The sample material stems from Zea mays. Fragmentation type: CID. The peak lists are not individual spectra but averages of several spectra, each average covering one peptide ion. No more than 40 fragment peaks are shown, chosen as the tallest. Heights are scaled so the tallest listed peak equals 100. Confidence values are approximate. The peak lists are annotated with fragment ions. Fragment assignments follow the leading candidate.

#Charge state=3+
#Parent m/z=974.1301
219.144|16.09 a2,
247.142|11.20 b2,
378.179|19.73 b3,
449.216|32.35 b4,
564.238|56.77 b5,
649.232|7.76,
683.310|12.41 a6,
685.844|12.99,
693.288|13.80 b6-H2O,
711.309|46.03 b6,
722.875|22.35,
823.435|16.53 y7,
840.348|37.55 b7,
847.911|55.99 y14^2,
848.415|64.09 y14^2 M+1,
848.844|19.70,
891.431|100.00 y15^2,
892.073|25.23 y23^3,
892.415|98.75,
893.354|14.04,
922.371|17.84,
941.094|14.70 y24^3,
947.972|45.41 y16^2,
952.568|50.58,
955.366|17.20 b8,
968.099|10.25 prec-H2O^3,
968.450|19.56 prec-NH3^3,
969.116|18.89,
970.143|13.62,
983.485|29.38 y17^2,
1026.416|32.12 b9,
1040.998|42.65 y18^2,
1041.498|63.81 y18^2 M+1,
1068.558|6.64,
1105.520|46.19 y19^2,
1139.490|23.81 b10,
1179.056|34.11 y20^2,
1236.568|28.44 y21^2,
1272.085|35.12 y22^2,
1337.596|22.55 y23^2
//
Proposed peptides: {"VFMADFEDALSPTWENLMHGQVNLR": "good, 90%"}
Chemical formula: C130H194N34O39S2
Monoisotopic mass: 2919.3684 Da
Explained intensity: 77%
Order not shown by the fragments: P12-M18, H19-R25